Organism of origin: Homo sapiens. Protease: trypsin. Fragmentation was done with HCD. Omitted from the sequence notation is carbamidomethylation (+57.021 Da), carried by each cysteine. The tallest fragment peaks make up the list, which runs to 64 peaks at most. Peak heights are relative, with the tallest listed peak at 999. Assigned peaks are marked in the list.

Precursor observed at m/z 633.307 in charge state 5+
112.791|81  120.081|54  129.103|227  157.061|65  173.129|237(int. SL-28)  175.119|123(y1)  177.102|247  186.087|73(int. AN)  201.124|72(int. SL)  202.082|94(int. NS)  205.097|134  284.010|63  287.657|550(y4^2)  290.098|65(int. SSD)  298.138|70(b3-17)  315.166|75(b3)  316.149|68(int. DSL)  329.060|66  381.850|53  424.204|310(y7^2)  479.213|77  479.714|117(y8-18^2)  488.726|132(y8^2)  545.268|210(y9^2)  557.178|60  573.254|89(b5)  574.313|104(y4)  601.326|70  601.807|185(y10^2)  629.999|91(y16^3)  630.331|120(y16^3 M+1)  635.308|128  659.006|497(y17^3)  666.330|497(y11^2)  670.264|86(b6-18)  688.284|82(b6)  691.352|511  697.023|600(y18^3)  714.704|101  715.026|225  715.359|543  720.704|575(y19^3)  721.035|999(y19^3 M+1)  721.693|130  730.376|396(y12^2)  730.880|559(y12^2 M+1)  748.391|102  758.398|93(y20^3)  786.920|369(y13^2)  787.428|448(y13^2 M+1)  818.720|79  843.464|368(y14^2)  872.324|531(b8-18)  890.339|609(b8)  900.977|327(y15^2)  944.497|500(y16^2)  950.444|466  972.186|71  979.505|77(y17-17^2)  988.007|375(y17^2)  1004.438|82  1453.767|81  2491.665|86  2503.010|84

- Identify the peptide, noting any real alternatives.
  KDAEEDDSLANSSDLLKELLETGDNRER (very high)

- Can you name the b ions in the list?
  b3, b5, b6 and b8.